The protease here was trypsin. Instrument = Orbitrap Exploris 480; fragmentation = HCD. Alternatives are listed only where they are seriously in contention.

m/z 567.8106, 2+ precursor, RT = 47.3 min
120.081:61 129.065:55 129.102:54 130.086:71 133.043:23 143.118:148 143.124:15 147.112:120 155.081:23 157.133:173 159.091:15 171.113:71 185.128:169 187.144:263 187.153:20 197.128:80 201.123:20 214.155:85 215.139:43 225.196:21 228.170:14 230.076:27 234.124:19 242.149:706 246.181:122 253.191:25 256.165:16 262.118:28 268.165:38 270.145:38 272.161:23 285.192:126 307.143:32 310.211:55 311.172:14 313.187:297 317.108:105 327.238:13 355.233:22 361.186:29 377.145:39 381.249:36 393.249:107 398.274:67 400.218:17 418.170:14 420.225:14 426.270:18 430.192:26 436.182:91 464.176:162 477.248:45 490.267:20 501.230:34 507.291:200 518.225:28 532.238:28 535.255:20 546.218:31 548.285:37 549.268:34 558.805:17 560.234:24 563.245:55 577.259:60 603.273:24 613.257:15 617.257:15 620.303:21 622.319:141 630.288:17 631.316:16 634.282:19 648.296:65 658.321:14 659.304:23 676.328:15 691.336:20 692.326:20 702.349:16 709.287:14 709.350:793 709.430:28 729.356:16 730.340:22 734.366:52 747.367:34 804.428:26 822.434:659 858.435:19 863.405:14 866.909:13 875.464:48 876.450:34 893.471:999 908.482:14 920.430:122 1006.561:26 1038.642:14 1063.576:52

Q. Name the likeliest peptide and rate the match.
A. AGIALSDNFVK, 0.99

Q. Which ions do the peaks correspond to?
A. [(120.081, "immonium F"), (129.065, "b2"), (129.102, "y1-H2O"), (130.086, "y1-NH3"), (143.118, "internal GI-CO"), (147.112, "y1"), (157.133, "internal IA-CO"), (171.113, "internal GI"), (185.128, "internal IA"), (201.123, "internal LS"), (214.155, "a3"), (228.170, "y2-H2O"), (230.076, "internal DN"), (234.124, "internal NF-CO"), (242.149, "b3"), (246.181, "y2"), (262.118, "internal NF"), (285.192, "a4"), (313.187, "b4"), (317.108, "internal SDN"), (355.233, "internal GIAL"), (361.186, "internal NFV"), (377.145, "internal DNF"), (393.249, "y3"), (398.274, "a5"), (426.270, "b5"), (430.192, "internal LSDN"), (464.176, "internal SDNF"), (490.267, "y4-NH3"), (507.291, "y4"), (558.805, "p-H2O++"), (622.319, "y5"), (691.336, "y6-H2O"), (692.326, "y6-NH3"), (709.350, "y6"), (804.428, "y7-H2O"), (822.434, "y7"), (875.464, "y8-H2O"), (876.450, "y8-NH3"), (893.471, "y8"), (1006.561, "y9"), (1063.576, "y10")]
Likely co-fragmented peptide: TLGEWAGLC[Carbamidomethyl]K, charge 2, m/z 567.78; its peaks: b2 215.139, b3 272.161, y2 307.143, y3 420.225, y4 477.248, y5 548.285, b6 658.321, y6 734.366, y7 863.405, y8 920.430